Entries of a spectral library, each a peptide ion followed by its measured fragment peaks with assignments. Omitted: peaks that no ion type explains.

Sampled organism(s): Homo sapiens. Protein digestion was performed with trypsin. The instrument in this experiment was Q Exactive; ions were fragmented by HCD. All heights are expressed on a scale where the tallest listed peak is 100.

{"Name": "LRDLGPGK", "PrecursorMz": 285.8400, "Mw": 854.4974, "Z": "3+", "MZ": [70.07, 74.06, 84.08, 86.10, 88.04, 101.11, 112.09, 127.09, 129.10, 130.09, 143.12, 147.11, 151.10, 155.08, 171.11, 186.12, 204.13, 301.19, 358.21, 385.22], "abundance": [100, 3, 15, 40, 3, 2, 5, 5, 16, 3, 3, 3, 5, 6, 3, 2, 4, 2, 2, 5], "ion": ["immonium P", "y1++", "immonium K-NH3", "immonium L/I", "immonium D", "immonium K", "immonium R-NH3", "b2-NH3++", "y1-H2O", "y1-NH3", "int(LG-CO)", "y1", "y3++", "int(GP)", "int(LG)", "y2-H2O", "y2", "y3", "y4", "b3"]}
Assignment confidence: fairly confident, 90%